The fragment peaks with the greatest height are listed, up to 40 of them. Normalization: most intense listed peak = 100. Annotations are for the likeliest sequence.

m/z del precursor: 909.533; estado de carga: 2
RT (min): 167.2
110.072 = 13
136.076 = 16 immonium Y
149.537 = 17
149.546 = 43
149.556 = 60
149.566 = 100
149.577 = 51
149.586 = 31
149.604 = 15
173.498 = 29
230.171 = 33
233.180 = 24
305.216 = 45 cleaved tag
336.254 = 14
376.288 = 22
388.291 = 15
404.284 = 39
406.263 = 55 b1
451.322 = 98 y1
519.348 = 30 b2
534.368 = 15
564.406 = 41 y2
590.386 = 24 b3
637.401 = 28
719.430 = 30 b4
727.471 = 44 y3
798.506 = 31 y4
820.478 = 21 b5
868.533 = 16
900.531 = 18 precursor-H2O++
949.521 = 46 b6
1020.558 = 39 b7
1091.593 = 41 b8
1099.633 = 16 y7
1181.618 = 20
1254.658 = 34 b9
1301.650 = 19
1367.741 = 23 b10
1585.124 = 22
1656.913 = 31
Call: (tmtpro)-TIAETEAAYLK(tmtpro), confident
Modifications: a TMTpro tag on the N-terminus and a TMTpro tag on K11 | Molecular formula: C70[13C]14H138N14[15N]4O25 | Calculated mass: 1817.0432 Da | Matched intensity: 50% | Bond coverage: 10 of 10 | Protein: Microtubule nucleation factor SSNA1 (Ssna1, Q9JJ94) | Protein's organism: Mus musculus | Neutral mass: 1817.051 Da | Order not fixed by the main ion series: none

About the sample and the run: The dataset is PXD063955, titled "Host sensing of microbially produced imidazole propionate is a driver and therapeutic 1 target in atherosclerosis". Sample species: Mus musculus. The proteins underwent trypsin digestion. Spectra were recorded on Orbitrap Fusion using HCD fragmentation.